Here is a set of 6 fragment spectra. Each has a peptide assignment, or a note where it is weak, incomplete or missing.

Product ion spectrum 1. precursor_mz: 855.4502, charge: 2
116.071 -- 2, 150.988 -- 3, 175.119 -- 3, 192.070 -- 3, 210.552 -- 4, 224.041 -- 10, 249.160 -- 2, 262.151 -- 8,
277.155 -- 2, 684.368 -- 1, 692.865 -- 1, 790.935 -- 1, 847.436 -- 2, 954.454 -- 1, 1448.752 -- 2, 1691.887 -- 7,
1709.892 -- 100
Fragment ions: y1 = 175.12, y2 = 262.15, y15(2+) = 790.94, y8-NH3 = 954.45, b14 = 1448.75, prec = 1709.89
Best hit: ELGGLAVVGTERHESR
Match probability: 60%

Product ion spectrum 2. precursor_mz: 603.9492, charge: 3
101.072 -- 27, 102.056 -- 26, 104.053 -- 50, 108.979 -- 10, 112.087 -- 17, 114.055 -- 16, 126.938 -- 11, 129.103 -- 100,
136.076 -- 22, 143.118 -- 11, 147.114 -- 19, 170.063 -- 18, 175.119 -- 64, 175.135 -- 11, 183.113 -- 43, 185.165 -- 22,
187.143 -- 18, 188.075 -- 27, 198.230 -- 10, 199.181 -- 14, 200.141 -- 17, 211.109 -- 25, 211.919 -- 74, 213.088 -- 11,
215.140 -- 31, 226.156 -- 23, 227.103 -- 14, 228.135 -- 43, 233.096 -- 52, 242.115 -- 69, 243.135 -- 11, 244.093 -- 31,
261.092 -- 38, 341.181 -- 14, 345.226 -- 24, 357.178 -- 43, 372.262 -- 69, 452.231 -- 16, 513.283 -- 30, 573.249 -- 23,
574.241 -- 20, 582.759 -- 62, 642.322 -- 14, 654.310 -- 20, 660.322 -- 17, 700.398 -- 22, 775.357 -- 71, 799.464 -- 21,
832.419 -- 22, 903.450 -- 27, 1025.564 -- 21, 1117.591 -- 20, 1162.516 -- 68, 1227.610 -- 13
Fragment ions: imm. E = 102.06, imm. M = 104.05, imm. R-NH3 = 112.09, y1 = 175.12, a2 = 233.10, internal GEG = 244.09, b2 = 261.09, y3 = 345.23, internal GEGL = 357.18, y8(2+) = 452.23, y5-H2O = 513.28, y6-H2O = 642.32, y6 = 660.32, y7 = 775.36, y8 = 903.45, y10 = 1117.59
Best hit: MEEM[Oxidation]GVTIKDEGEGLR
Match probability: 90%

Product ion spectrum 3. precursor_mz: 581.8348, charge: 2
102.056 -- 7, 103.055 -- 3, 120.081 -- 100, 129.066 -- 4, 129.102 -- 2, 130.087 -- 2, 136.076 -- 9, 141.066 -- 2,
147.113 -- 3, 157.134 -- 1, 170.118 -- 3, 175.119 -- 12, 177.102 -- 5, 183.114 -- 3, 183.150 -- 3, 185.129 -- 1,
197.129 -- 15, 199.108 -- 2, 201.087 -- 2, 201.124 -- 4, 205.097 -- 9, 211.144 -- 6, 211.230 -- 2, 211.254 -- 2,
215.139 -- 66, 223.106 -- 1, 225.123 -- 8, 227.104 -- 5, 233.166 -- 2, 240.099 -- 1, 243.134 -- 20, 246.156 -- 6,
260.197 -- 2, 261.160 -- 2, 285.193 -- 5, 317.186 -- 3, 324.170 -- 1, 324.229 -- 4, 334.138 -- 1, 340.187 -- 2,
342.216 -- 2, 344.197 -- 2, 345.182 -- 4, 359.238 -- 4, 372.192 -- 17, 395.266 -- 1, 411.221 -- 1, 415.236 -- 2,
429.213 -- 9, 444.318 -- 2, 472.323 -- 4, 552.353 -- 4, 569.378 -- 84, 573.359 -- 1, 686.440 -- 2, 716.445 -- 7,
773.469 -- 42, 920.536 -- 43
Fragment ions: a1 = 102.06, imm. F = 120.08, internal IA-CO = 157.13, y1 = 175.12, internal FG-CO = 177.10, internal PL-CO = 183.15, internal IA = 185.13, internal FG = 205.10, internal PL = 211.14, a2 = 215.14, b2-H2O = 225.12, internal LF-CO = 233.17, b2 = 243.13, y2 = 246.16, internal LF = 261.16, y5(2+) = 285.19, internal PLI = 324.23, y3-NH3 = 342.22, y3 = 359.24, b3-H2O = 372.19, internal PLIA = 395.27, internal GFPL = 415.24, b4-H2O = 429.21, y4 = 472.32, y5-NH3 = 552.35, y5 = 569.38, y6 = 716.45, y7 = 773.47, y8 = 920.54
Best hit: ELFGFPLIAR
Match probability: 99%

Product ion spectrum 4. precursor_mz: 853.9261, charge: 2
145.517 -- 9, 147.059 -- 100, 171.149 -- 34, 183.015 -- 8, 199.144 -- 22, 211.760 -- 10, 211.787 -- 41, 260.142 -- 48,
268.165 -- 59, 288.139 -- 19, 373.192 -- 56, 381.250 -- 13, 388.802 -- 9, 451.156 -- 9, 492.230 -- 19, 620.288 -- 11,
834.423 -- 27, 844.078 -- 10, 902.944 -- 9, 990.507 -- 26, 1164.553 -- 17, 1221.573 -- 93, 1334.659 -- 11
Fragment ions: a2 = 171.15, b2 = 199.14, internal C[+71.0371]I-CO = 260.14, internal C[+71.0371]I = 288.14, b3 = 373.19, y4 = 492.23, y5 = 620.29, y7 = 834.42, y9 = 990.51, y10 = 1164.55, y11 = 1221.57, y12 = 1334.66
Best hit: VVC[+71.0371]IGC[+71.0371]GVTIQTEDK
Match probability: 90%

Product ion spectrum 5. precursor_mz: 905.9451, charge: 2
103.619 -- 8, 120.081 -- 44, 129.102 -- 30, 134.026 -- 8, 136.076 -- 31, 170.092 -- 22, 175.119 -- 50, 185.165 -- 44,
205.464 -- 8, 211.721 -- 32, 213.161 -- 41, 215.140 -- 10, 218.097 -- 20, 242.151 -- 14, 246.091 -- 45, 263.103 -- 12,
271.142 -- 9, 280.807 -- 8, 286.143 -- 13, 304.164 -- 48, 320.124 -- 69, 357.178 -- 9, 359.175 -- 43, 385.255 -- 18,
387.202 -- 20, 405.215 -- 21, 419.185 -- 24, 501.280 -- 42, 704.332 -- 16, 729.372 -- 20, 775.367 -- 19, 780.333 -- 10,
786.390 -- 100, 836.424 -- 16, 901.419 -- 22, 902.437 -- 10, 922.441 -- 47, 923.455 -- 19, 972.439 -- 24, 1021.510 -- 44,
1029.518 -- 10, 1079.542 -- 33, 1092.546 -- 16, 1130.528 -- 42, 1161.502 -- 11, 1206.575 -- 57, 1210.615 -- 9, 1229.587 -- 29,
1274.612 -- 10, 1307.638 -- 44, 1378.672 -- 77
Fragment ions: imm. F = 120.08, y1 = 175.12, internal GIA = 242.15, b2 = 263.10, y2 = 304.16, b3 = 320.12, internal DGIA = 357.18, y3 = 419.19, y5 = 704.33, y6 = 775.37, y7 = 922.44, y8 = 1021.51, y9 = 1092.55, y10 = 1206.58, y11 = 1307.64, y12 = 1378.67
Best hit: FDGIATNAVFAWVDER
Match probability: 99%

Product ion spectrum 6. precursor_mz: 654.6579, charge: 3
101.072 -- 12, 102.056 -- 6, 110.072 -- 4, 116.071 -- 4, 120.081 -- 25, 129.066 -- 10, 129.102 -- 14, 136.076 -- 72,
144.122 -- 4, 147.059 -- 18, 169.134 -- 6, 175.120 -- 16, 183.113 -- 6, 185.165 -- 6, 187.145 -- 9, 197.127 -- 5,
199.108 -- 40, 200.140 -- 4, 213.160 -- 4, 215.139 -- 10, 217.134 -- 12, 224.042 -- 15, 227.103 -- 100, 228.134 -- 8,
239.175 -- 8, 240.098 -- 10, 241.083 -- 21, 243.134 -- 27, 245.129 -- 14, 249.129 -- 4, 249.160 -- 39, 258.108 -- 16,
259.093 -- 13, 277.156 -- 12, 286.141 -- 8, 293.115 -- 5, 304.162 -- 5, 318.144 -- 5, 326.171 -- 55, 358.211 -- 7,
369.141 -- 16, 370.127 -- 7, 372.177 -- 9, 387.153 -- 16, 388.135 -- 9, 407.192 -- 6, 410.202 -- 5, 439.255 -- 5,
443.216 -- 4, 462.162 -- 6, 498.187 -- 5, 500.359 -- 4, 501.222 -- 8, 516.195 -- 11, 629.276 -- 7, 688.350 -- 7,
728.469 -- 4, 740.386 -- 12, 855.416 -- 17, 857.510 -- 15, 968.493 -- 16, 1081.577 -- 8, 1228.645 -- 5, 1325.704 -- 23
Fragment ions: imm. E = 102.06, imm. H = 110.07, imm. F = 120.08, imm. Y = 136.08, y1 = 175.12, a2 = 249.16, b2 = 277.16, y2 = 304.16, internal PFL = 358.21, y5 = 740.39, y6 = 855.42, y7 = 968.49, y8 = 1081.58, y9 = 1228.65, y10 = 1325.70
Best hit: LYEGC[+71.0371]PFLLDWHIER
Match probability: 90%

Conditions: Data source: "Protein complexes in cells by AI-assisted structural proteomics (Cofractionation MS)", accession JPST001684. organism=Bacillus subtilis subsp. subtilis str. 168. Digestion of the proteins employed trypsin. Instrument of acquisition: Q Exactive.